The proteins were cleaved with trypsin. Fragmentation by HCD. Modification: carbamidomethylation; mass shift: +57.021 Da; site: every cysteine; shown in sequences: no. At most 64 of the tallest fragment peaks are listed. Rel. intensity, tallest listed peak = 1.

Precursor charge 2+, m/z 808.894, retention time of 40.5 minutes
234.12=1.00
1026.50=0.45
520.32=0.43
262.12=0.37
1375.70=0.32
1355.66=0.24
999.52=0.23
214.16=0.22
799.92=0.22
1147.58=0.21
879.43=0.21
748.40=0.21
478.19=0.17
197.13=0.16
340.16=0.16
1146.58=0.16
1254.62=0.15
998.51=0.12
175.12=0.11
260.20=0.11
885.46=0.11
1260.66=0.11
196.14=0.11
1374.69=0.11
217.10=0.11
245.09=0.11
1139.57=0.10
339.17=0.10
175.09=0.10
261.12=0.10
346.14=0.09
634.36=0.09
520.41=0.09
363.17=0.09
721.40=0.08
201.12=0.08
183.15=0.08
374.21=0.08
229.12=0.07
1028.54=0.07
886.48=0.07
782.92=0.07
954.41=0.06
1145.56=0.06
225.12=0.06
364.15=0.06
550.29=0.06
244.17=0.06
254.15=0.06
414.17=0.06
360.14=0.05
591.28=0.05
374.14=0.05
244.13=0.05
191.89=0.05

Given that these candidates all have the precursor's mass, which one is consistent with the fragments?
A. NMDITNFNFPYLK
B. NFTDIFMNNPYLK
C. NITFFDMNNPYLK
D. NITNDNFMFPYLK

(B)
Ion types: b and y; matched: 2 for A, 13 for B, 5 for C and 2 for D.

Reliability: high, 99%
Peak assignments: 234.12 = a2+; 1026.50 = y8+; 520.32 = y4+; 262.12 = b2+; 1355.66 = y11+; 879.43 = y7+; 748.40 = y6+; 478.19 = b4+; 1254.62 = y10+; 260.20 = y2+; 245.09 = b2-NH3+; 1139.57 = y9+; 261.12 = int. PY; 346.14 = b3-NH3+; 634.36 = y5+; 363.17 = b3+; 201.12 = int. DI-CO; 374.21 = int. PYL; 229.12 = int. DI; 364.15 = int. FTD; 360.14 = int. MNN; 591.28 = b5+